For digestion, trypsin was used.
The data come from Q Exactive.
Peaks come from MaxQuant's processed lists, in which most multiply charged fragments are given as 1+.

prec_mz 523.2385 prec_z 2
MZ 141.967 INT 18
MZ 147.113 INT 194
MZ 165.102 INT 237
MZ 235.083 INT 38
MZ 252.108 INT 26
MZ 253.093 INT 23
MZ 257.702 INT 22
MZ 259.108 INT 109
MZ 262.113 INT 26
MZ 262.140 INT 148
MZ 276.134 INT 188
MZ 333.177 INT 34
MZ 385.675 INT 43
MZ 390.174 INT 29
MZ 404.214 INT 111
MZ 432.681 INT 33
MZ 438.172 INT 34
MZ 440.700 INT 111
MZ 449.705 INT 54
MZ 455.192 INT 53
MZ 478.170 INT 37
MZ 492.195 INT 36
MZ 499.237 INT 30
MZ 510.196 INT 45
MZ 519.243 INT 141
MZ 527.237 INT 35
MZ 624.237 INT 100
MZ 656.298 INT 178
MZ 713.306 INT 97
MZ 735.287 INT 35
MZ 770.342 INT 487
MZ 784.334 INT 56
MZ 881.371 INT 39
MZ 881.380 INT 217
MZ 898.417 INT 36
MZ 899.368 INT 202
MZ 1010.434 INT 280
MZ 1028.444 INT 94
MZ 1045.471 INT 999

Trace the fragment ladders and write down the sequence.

With a charge of 2+, the precursor at m/z 523.2385 amounts to 1044.462 Da as a neutral molecule.

y series, reading in from the C-terminus, initial value water plus a proton (19.018):
y1 147.113: +128.095 = K
y2 262.140: +115.027 = D
y3 333.177: +71.037 = A
y4 404.214: +71.037 = A
y5 519.243: +115.029 = D
y6 656.298: +137.055 = H
y7 770.342: +114.044 = N
Gap from the last y ion to MH+: 275.13 = maybe F + Q, or K + M(+15.99); order not shown

From a start of one proton (1.007), the b ions read from the N-terminal end:
b2 276.134: +275.127 = maybe F + Q, or K + M(+15.99); order not shown
b3 390.174: +114.040 = N
b4 527.237: +137.063 = H
b 713.306: +186.069 = maybe W, or A + D, or E + G; order not shown
b 784.334: +71.028 = A
b 899.368: +115.034 = D
From the last b ion to the whole peptide (MH+, less water): 128.09 = K

Reading, N- to C-terminus: (275.127 Da)NHDAADK (unresolved stretches are given as masses).

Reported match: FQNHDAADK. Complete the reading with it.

Gap 275.127 -> FQ (275.127)
The peptide's calculated mass is 1044.462 Da.

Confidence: almost certain
What each peak is: 147.113 -> y1; 262.140 -> y2; 333.177 -> y3; 404.214 -> y4; 519.243 -> y5; 656.298 -> y6; 770.342 -> y7; 385.675 -> y7 2+; 449.705 -> y8 2+; 276.134 -> b2; 390.174 -> b3; 527.237 -> b4; 713.306 -> b6; 784.334 -> b7; 899.368 -> b8; 440.700 -> y8-H2O 2+; 259.108 -> b2-NH3; 1045.471 -> precursor; 252.108 -> internal-NH; 253.093 -> internal-HD; 438.172 -> internal-NHDA